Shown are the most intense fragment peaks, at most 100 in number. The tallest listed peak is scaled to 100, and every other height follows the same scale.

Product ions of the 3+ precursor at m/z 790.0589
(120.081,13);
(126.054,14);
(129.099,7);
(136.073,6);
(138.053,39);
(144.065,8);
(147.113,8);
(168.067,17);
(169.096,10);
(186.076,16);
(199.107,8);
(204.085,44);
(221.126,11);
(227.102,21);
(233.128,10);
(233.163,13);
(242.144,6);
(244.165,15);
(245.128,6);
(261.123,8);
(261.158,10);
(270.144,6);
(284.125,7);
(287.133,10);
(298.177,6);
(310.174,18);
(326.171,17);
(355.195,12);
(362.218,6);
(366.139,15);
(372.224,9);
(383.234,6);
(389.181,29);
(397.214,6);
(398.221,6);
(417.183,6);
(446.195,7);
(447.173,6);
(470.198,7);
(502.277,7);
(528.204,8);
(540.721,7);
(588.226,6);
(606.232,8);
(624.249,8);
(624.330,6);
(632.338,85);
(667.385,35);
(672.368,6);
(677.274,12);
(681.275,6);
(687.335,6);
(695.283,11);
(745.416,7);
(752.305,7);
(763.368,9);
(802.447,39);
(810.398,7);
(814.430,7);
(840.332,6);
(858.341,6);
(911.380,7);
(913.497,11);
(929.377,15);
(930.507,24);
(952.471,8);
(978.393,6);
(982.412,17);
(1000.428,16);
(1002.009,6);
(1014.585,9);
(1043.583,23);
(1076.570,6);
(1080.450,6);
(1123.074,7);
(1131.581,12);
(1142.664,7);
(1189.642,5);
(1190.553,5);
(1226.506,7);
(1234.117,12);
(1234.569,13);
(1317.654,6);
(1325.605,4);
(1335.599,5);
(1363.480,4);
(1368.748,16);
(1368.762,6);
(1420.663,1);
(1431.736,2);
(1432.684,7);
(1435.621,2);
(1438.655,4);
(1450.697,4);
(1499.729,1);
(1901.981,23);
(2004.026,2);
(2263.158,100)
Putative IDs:
#1 TFC[+57.0215]GSAAYAAPEVLQGIPYQPK, probability 99%
PTMs: carbamidomethylation on C3
Error: -0.9 ppm
Intensity explained: 38%
Bonds covered: 14 of 21
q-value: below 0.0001
Order taken from the database: T1-A6, P11-E12, P18-Y19
Assignments: 120.081 = F immonium, 147.113 = y1, 221.126 = a2, 244.165 = y2, 287.133 = internal-GSAA, 326.171 = internal-PEV, 355.195 = y3-NH3, 372.224 = y3, 389.181 = internal-PYQ, 606.232 = b6-H2O, 624.249 = b6, 632.338 = y5, 677.274 = b7-H2O, 695.283 = b7, 745.416 = y6, 802.447 = y7, 840.332 = b8-H2O, 858.341 = b8, 911.380 = b9-H2O, 929.377 = b9, 930.507 = y8, 982.412 = b10-H2O, 1000.428 = b10, 1043.583 = y9, 1142.664 = y10, 1226.506 = b12, 1325.605 = b13, 1368.748 = y12, 1420.663 = b14-H2O, 1438.655 = b14

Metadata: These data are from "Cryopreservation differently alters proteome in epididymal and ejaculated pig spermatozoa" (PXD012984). The sample originates from Sus scrofa domesticus. Recorded for this sample: material: spermatozoa. The protease used was trypsin. Data acquired on TripleTOF 5600.